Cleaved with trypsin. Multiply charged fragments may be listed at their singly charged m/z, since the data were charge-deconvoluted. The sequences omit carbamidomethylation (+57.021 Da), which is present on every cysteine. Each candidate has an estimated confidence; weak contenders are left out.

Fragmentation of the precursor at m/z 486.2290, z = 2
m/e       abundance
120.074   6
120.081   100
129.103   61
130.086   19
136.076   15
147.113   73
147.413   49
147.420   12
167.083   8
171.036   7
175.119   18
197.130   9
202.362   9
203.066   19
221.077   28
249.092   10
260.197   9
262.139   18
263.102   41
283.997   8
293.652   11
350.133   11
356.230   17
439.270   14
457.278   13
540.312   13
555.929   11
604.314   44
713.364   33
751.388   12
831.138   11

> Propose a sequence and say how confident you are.
KNITM(+15.99)FDS - firm

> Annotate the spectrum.
m/z 221.08: y2
m/z 356.23: b3
m/z 457.28: b4
m/z 604.31: b5
m/z 751.39: b6
m/z 203.07: y2-H2O
m/z 350.13: y3-H2O
m/z 439.27: b4-H2O
m/z 540.31: b5-CH4SO
m/z 293.65: b5-H2O++
m/z 120.08: immonium F

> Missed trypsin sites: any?
The sequence shows 1: after K1.

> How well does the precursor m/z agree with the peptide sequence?
+0.5 ppm, based on a calculated m/z of 486.2288.